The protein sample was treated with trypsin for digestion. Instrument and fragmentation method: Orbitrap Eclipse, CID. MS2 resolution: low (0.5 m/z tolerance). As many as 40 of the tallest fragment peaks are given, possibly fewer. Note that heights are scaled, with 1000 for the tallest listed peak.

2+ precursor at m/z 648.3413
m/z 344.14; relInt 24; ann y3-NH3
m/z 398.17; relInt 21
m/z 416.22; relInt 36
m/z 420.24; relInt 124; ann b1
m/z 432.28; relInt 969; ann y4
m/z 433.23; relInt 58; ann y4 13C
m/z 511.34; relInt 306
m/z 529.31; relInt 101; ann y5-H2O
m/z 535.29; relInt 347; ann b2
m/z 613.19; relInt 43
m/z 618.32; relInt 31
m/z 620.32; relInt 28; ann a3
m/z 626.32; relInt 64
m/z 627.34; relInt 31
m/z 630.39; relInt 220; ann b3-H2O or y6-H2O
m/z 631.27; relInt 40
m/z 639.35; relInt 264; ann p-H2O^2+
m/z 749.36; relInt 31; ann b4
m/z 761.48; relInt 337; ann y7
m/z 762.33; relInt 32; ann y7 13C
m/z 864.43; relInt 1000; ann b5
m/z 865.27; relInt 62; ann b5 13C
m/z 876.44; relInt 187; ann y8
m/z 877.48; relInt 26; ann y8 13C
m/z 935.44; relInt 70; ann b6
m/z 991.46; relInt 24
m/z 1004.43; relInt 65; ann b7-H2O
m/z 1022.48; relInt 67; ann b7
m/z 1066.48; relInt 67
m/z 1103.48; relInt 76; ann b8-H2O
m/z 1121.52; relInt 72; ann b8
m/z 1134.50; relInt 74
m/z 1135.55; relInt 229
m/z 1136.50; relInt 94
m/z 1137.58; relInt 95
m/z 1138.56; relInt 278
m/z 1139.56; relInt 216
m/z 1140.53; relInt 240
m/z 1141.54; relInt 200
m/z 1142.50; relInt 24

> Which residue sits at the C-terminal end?
It is arginine (R).

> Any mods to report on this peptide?
Yes. What should be reported: a TMTpro tag on the N-terminus.

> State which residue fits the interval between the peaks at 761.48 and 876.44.
The two peaks differ by 114.96; this matches aspartate (D), residue mass 115.03.

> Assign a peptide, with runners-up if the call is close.
(+304.21)-DDITDASVR (prob. 0.99)